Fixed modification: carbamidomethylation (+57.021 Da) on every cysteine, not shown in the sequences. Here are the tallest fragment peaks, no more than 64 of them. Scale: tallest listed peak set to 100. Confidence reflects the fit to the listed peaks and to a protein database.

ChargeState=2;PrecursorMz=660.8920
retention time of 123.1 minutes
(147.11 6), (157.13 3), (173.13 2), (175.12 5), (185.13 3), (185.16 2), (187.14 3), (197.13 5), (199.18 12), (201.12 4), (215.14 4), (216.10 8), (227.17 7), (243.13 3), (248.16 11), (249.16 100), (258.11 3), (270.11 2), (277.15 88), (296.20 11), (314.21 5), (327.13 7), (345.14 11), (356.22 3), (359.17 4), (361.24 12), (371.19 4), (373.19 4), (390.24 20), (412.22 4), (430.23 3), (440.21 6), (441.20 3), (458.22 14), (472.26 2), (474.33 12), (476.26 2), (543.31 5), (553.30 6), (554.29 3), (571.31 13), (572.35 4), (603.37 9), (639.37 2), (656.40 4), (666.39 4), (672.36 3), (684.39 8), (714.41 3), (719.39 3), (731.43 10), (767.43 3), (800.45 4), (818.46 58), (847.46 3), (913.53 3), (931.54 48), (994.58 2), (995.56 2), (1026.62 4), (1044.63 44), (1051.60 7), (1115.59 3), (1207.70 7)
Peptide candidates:
1. LYLLSQELLTK (prob. 99%)
Calculated monoisotopic mass: 1319.7701 Da
Precursor error: -0.5 ppm
Matched intensity: 84%
Cleavages seen: 10 of 10
Source protein: GTP cyclohydrolase FolE2 (folE2, Q6MKE9)
Protein's organism: Bdellovibrio bacteriovorus
Measured neutral mass: 1319.769 Da
Peak annotations: {"147.11": "y1+ +K", "248.16": "y2+ +T", "361.24": "y3+ +L", "474.33": "y4+ +L", "603.37": "y5+ +E", "731.43": "y6+ +Q", "818.46": "y7+ +S", "931.54": "y8+ +L", "1044.63": "y9+ +L", "1207.70": "y10+ +Y", "277.15": "b2+ +LY", "390.24": "b3+ +L", "847.46": "b7+", "714.41": "y6-NH3+", "800.45": "y7-H2O+", "913.53": "y8-H2O+", "1026.62": "y9-H2O+", "572.35": "b5-H2O+", "249.16": "a2+", "173.13": "LS-CO internal", "187.14": "LT-CO internal", "197.13": "LT-H2O internal", "199.18": "LL-CO internal", "201.12": "LS internal", "215.14": "LT internal", "216.10": "SQ internal", "227.17": "LL internal", "243.13": "EL internal", "258.11": "QE internal", "296.20": "LLS-H2O internal", "314.21": "LLS internal", "327.13": "SQE-H2O internal", "345.14": "SQE internal", "356.22": "ELL internal", "371.19": "QEL internal", "458.22": "LSQE internal"}

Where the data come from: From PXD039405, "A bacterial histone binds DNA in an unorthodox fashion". Sample details: organism: Bdellovibrio bacteriovorus; material: cells; extract: whole cell extract; method: Q Exactive, HCD, 120 min gradient. Enzyme: trypsin. Method used for fragmentation: HCD.